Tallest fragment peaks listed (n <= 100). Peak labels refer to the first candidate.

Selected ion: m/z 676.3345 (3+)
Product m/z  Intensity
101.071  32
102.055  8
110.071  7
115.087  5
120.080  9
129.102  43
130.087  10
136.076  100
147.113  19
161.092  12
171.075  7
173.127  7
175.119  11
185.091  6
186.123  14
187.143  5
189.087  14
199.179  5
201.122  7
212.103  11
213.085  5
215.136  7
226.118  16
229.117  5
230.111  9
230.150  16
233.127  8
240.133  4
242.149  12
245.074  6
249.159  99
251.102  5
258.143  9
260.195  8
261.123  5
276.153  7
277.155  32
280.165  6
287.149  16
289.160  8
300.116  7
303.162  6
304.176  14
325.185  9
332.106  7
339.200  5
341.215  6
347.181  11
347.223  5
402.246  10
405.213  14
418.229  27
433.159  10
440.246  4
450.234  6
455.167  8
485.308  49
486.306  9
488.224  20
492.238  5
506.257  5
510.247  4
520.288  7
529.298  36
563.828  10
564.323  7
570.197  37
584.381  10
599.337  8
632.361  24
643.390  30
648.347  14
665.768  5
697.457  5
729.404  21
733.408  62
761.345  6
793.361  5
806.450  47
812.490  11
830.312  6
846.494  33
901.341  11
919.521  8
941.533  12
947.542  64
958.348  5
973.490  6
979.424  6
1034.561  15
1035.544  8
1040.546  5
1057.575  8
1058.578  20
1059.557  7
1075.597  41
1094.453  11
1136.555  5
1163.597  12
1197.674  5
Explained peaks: 101.071 -> imm Q | 102.055 -> imm E | 120.080 -> imm F | 129.102 -> y1-18 | 130.087 -> y1-17 | 136.076 -> imm Y | 147.113 -> y1 | 260.195 -> y2 | 287.149 -> b2-17 | 304.176 -> b2 | 325.185 -> internal-VPQ | 339.200 -> internal-PQL | 455.167 -> b3 | 485.308 -> y4 | 563.828 -> y10^2 | 570.197 -> b4 | 584.381 -> y5 | 599.337 -> y11^2 | 665.768 -> b11^2 | 697.457 -> y6 | 729.404 -> y13^2 | 812.490 -> y7 | 830.312 -> b6 | 901.341 -> b7 | 941.533 -> y8 | 1197.674 -> y11
Sequence: FRC(triox)DPYAGKEDIVPQLK
Conf.: 90%
Share of listed intensity explained: 32%
Bonds covered: 12 of 16
Taxon: Mus musculus
Residues whose order the peaks leave open: F1-R2, P5-Y6, G8-K9, P14-Q15

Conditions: Sample origin: Mus musculus. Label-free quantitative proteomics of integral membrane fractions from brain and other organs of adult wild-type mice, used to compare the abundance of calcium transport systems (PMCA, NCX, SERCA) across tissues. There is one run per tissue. Experimental condition: genotype: wild type; material: bladder; extract: integral membrane fraction (carbonate-extracted); time: adult. Cleavage enzyme: trypsin.